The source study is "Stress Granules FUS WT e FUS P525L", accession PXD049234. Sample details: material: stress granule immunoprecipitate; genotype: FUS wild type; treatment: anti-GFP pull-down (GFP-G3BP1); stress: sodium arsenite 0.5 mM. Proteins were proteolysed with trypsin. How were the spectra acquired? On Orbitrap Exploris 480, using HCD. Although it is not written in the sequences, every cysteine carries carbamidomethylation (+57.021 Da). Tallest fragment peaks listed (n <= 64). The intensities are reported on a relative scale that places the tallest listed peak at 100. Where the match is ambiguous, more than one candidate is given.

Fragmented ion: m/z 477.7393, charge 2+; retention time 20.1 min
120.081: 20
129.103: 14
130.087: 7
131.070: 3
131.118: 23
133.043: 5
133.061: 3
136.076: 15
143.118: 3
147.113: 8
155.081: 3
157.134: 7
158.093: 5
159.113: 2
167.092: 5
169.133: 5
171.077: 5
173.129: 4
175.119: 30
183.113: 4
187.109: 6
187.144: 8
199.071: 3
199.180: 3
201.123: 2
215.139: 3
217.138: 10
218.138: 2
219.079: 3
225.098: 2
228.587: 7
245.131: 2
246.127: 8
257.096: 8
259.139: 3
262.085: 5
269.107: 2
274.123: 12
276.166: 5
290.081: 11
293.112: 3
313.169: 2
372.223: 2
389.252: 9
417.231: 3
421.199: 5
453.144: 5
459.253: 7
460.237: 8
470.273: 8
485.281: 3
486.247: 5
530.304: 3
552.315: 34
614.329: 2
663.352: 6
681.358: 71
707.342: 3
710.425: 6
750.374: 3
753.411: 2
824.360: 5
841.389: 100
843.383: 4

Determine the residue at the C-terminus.
R (arginine).

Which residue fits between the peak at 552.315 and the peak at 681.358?
Peak-to-peak difference 129.043; matches glutamate (E), residue mass 129.043.

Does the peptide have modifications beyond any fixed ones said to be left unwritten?
Nope.

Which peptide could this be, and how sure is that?
1. ICEYLTR	99%

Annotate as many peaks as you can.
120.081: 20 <unassigned>
129.103: 14 <unassigned>
130.087: 7 <unassigned>
131.070: 3 <unassigned>
131.118: 23 <unassigned>
133.043: 5 <imm. C(cam)>
133.061: 3 <unassigned>
136.076: 15 <imm. Y>
143.118: 3 <unassigned>
147.113: 8 <unassigned>
155.081: 3 <unassigned>
157.134: 7 <unassigned>
158.093: 5 <y_1-NH3>
159.113: 2 <unassigned>
167.092: 5 <unassigned>
169.133: 5 <unassigned>
171.077: 5 <unassigned>
173.129: 4 <unassigned>
175.119: 30 <y_1>
183.113: 4 <unassigned>
187.109: 6 <unassigned>
187.144: 8 <LT-CO internal>
199.071: 3 <unassigned>
199.180: 3 <unassigned>
201.123: 2 <unassigned>
215.139: 3 <LT internal>
217.138: 10 <unassigned>
218.138: 2 <unassigned>
219.079: 3 <unassigned>
225.098: 2 <unassigned>
228.587: 7 <unassigned>
245.131: 2 <unassigned>
246.127: 8 <a_2>
257.096: 8 <unassigned>
259.139: 3 <y_2-NH3>
262.085: 5 <CE-CO internal>
269.107: 2 <unassigned>
274.123: 12 <b_2>
276.166: 5 <y_2>
290.081: 11 <CE internal>
293.112: 3 <EY internal>
313.169: 2 <unassigned>
372.223: 2 <y_3-NH3>
389.252: 9 <y_3>
417.231: 3 <unassigned>
421.199: 5 <y_6^2>
453.144: 5 <CEY internal>
459.253: 7 <unassigned>
460.237: 8 <unassigned>
470.273: 8 <unassigned>
485.281: 3 <unassigned>
486.247: 5 <unassigned>
530.304: 3 <unassigned>
552.315: 34 <y_4>
614.329: 2 <unassigned>
663.352: 6 <y_5-H2O>
681.358: 71 <y_5>
707.342: 3 <unassigned>
710.425: 6 <unassigned>
750.374: 3 <unassigned>
753.411: 2 <unassigned>
824.360: 5 <y_6-NH3>
841.389: 100 <y_6>
843.383: 4 <unassigned>

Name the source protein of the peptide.
Inositol 1,4,5-trisphosphate-gated calcium channel ITPR2 (ITPR2, Q14571), residues 2168 to 2174.